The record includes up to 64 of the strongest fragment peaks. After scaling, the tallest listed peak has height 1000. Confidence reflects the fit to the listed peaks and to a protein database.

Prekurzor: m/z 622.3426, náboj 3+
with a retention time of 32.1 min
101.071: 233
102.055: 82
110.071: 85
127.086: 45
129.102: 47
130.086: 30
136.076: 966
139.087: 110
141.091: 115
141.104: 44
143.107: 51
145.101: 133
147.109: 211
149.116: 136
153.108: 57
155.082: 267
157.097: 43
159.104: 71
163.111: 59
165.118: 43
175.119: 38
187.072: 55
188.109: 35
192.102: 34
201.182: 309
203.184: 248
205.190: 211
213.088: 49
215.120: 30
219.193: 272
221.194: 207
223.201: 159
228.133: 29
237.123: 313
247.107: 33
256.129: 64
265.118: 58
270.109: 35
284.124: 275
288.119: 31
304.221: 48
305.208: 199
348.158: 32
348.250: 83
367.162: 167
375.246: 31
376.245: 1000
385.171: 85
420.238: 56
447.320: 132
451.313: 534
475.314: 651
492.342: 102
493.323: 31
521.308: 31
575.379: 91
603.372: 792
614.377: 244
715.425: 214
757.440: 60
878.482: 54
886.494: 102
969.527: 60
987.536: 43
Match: [iTRAQ8plex]-AVQPGETYTYK[iTRAQ8plex]
Assignment confidence: 0.99
Elemental formula: C71[13C]14H133N19[15N]2O25 | Calculated monoisotopic mass: 1864.0192 Da | Mass error: -7.1 ppm | Explained intensity: 66% | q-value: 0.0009 | Measured neutral mass: 1864.006 Da | Order not fixed by the main ion series: P4-G5
Interpreted peaks: 451.313 y1 | 614.377 y2 | 715.425 y3 | 878.482 y4 | 376.245 b1 | 475.314 b2 | 603.372 b3 | 757.440 b5 | 886.494 b6 | 987.536 b7 | 969.527 b7-H2O | 348.250 a1 | 447.320 a2 | 575.379 a3 | 127.086 int(PG-CO) | 155.082 int(PG) | 187.072 int(GE) | 228.133 int(VQ) | 237.123 int(TY-CO) | 247.107 int(TY-H2O) | 265.118 int(TY) | 284.124 int(PGE) | 385.171 int(PGET) | 101.071 imm(Q) | 102.055 imm(E) | 136.076 imm(Y) | 305.208 whole tag

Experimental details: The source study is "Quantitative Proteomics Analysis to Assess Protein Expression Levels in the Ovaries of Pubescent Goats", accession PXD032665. Organism: Capra hircus. The study compares ovarian protein abundance between prepubertal and pubertal goats of an indigenous breed to find proteins linked to puberty onset. Left ovaries from three prepubertal and three pubertal goats were labelled with iTRAQ, pooled and analysed together by LC-MS/MS. The sample: strain: Anhui white goat; material: ovary; itraq mix: prepubertal and pubertal ovaries. The proteins underwent trypsin digestion. Acquisition instrument: Q Exactive HF.